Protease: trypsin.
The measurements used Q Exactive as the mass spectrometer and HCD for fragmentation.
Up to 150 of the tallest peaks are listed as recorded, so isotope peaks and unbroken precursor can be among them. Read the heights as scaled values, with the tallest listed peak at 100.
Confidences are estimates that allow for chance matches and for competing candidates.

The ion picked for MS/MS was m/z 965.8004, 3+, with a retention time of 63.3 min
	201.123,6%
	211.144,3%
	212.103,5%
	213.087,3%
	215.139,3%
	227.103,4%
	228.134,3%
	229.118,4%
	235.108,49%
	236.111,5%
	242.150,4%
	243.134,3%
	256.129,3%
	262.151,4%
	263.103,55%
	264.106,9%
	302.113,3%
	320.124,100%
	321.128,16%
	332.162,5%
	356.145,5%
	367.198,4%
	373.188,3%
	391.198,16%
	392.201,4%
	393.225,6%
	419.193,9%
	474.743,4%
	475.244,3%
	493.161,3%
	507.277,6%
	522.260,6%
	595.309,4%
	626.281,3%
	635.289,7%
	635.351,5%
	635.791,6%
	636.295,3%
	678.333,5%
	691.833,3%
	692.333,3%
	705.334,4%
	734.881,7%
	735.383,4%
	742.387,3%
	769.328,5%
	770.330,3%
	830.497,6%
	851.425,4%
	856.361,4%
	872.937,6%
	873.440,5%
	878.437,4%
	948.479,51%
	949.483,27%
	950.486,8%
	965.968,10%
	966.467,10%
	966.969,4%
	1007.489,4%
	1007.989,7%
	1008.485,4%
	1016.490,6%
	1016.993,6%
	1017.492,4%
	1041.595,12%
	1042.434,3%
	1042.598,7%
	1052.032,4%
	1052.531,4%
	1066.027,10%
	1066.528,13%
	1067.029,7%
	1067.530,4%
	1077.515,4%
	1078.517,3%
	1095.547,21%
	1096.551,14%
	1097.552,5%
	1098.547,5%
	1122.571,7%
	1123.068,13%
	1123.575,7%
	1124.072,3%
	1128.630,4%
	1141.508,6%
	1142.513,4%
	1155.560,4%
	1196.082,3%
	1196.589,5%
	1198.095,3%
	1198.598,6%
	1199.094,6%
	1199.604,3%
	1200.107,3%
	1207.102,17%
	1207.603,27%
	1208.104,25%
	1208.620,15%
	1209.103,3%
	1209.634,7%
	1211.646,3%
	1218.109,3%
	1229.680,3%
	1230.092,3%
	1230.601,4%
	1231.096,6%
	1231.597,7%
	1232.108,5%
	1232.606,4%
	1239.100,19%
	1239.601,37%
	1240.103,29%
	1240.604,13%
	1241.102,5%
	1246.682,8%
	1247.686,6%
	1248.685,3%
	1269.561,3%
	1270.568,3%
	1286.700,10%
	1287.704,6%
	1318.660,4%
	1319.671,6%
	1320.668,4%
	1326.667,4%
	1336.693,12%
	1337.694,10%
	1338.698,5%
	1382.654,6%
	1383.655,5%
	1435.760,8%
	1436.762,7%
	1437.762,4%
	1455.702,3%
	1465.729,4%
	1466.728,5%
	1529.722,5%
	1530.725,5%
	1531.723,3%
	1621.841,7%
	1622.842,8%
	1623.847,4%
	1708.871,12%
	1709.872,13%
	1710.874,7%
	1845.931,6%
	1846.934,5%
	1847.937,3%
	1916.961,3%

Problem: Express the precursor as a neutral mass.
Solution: Taking the proton mass 1.00728 off the m/z and then multiplying by 3 gives 2894.379 Da.

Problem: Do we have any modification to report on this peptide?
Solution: Reportable modification: yes; oxidation on M10.

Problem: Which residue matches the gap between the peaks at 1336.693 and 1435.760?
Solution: Difference 99.067, in line with valine (V) (residue mass 99.068).

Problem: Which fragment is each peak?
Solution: 393.23 y3 +AFR; 635.35 y5 +LE; 851.43 y7 +SE; 948.48 y8 +P; 474.74 y8^2; 1095.55 y9 +F; 1336.69 y11 +QL; 1435.76 y12 +V; 1621.84 y13 +W; 1708.87 y14 +S; 1845.93 y15 +H; 1916.96 y16 +A; 1239.10 y22^2; 878.44 y24^3 +GV; 263.10 b2 +DF; 320.12 b3 +G; 419.19 b4 +V; 1319.67 y11-NH3; 1207.10 y22-CH4SO^2; 1230.09 y22-H2O^2; 302.11 b3-H2O; 235.11 a2; 391.20 a4; 215.14 int EL-CO; 228.13 int VQ; 242.15 int QL; 243.13 int EL; 256.13 int PAS; 332.16 int FPS; 373.19 int SWV; 236.11 a2 M+1; 264.11 b2 M+1; 321.13 b3 M+1; 392.20 a4 M+1; 475.24 y8^2 M+1; 949.48 y8 M+1; 950.49 y8 M+2; 1096.55 y9 M+1; 1097.55 y9 M+2; 1098.55 y9 M+3; 1207.60 y22-CH4SO^2 M+1; 1208.10 y22-CH4SO^2 M+2; 1230.60 y22-H2O^2 M+1; 1231.10 y22-H2O^2 M+2; 1231.60 y22-H2O^2 M+3; 1239.60 y22^2 M+1; 1240.10 y22^2 M+2; 1240.60 y22^2 M+3; 1320.67 y11-NH3 M+1; 1337.69 y11 M+1; 1338.70 y11 M+2; 1436.76 y12 M+1; 1437.76 y12 M+2; 1622.84 y13 M+1; 1623.85 y13 M+2; 1709.87 y14 M+1; 1710.87 y14 M+2; 1846.93 y15 M+1; 1847.94 y15 M+2

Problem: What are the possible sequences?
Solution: DFGVPASGTM(ox)AHSWVQLFPSELEAFR - 99%